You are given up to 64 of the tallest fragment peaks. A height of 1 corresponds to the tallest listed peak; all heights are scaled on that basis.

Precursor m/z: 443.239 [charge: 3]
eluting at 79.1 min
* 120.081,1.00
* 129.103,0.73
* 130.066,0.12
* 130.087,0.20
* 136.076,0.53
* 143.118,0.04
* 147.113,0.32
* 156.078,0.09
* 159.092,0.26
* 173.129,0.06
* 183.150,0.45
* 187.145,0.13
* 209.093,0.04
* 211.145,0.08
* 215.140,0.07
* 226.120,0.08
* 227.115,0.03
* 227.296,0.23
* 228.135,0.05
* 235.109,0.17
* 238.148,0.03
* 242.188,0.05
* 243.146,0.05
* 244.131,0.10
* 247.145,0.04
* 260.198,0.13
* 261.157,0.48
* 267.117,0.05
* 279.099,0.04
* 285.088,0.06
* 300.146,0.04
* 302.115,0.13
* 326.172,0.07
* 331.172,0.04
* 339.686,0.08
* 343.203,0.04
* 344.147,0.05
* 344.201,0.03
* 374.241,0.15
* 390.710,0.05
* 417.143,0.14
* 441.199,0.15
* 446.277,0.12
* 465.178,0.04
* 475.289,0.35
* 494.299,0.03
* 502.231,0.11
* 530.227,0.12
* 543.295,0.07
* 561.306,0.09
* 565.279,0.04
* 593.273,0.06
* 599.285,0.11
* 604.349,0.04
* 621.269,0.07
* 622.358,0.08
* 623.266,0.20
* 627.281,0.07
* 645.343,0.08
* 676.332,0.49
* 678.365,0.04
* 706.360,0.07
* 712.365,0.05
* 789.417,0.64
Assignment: LKWDYFTINK
Posterior probability: 99%
Chemical formula: C65H94N14O16
Matched intensity: 48%
Cleavages seen: 7 of 9
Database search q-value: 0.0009
Neutral mass: 1326.695 Da
Order not fixed by the main ion series: L1-K2, W3-D4
What each peak is:
147.113  y1
261.157  y2
374.241  y3
475.289  y4
238.148  y4^2
622.358  y5
242.188  b2
543.295  b4
706.360  b5
129.103  y1-H2O
130.087  y1-NH3
243.146  y2-H2O
244.131  y2-NH3
604.349  y5-H2O
678.365  a5
465.178  internal-WDY
593.273  internal-KWDY
120.081  immonium F
136.076  immonium Y
159.092  immonium W

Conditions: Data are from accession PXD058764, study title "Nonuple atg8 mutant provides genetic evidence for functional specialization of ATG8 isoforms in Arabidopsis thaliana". The sample material stems from Arabidopsis thaliana. Recorded for this sample: strain: Col-0; material: seedlings, 7-day-old; extract: streptavidin pull-down of biotinylated proteins, on-bead trypsin digest. The protease here was trypsin. Instrument: Orbitrap Exploris 480; fragmentation: HCD.